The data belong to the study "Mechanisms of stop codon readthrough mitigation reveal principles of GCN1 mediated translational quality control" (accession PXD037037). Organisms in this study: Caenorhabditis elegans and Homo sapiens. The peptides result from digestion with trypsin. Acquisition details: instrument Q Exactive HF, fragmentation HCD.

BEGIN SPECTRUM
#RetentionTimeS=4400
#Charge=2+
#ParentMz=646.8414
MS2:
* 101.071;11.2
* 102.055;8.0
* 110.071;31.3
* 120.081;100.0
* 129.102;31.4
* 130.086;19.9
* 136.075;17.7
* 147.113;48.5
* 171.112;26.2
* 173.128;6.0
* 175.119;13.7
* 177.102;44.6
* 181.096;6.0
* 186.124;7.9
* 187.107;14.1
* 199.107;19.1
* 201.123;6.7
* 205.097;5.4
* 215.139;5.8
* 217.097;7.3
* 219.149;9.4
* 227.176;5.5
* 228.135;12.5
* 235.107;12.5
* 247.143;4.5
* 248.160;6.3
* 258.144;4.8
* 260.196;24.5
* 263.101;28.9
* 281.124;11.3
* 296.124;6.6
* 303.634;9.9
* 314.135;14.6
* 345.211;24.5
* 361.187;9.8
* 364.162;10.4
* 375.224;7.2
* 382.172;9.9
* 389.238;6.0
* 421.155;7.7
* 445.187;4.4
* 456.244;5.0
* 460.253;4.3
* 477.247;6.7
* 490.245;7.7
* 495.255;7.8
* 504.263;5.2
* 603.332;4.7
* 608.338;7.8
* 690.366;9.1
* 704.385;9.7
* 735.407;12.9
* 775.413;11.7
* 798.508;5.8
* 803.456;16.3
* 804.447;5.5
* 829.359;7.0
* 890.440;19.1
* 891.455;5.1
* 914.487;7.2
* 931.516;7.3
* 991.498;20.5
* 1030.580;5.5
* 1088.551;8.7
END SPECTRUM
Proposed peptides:
1. FDVQLK(cm)DLEK 75%
2. another sequence or form 25%
Explained peaks:
m/z 147.113: y1
m/z 389.238: y3
m/z 504.263: y4
m/z 690.366: y5
m/z 803.456: y6
m/z 931.516: y7
m/z 1030.580: y8
m/z 263.101: b2
m/z 129.102: y1-H2O
m/z 130.086: y1-NH3
m/z 258.144: y2-H2O
m/z 914.487: y7-NH3
m/z 235.107: a2
m/z 456.244: internal-DVQL
m/z 101.071: Imm-Q
m/z 102.055: Imm-E
m/z 120.081: Imm-F